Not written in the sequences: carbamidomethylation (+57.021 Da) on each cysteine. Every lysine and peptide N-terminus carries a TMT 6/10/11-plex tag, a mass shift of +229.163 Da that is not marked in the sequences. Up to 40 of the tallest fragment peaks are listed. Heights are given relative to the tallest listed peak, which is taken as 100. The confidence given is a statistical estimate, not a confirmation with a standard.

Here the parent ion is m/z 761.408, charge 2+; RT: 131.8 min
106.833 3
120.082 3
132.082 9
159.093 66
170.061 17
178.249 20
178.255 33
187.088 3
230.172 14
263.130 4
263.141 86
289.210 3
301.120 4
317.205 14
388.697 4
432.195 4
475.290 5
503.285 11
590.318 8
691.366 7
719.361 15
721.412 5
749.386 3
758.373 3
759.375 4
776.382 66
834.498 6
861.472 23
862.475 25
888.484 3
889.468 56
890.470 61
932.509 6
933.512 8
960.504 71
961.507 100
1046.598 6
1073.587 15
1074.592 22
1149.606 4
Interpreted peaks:
y2: 263.141
b1: 317.205
b2: 503.285
b3: 590.318
b4: 719.361
b5: 776.382
b6: 889.468
b7: 960.504
b8: 1073.587
b5-H2O: 758.373
a1: 289.210
a2: 475.290
a4: 691.366
a6: 861.472
a7: 932.509
imm. F: 120.082
imm. W: 159.093
tag ion: 230.172
a6 M+1: 862.475
b6 M+1: 890.470
Proposed sequence: SWSEGIAIWPF
Posterior probability: 0.99
Alternatives: nothing close
Modified residues: only the fixed ones; Formula: C72[13C]4H105N14[15N]O18; Source protein: L-lactate permease (Dhaf_3391, B8G2Q9); Position in protein: 244-254; Taxon: Desulfitobacterium hafniense; Precursor neutral mass: 1520.801 Da; Termini: one end was not made by the enzyme

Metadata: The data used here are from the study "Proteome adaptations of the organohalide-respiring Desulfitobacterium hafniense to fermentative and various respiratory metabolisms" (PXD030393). The specimen is from Desulfitobacterium hafniense DCB-2. Sample details: strain: DCB-2; material: cells; extract: OFF-Gel peptide fraction; fraction: 01. Peptides were generated by digestion with trypsin. Spectra were recorded on Orbitrap Fusion Lumos using HCD fragmentation.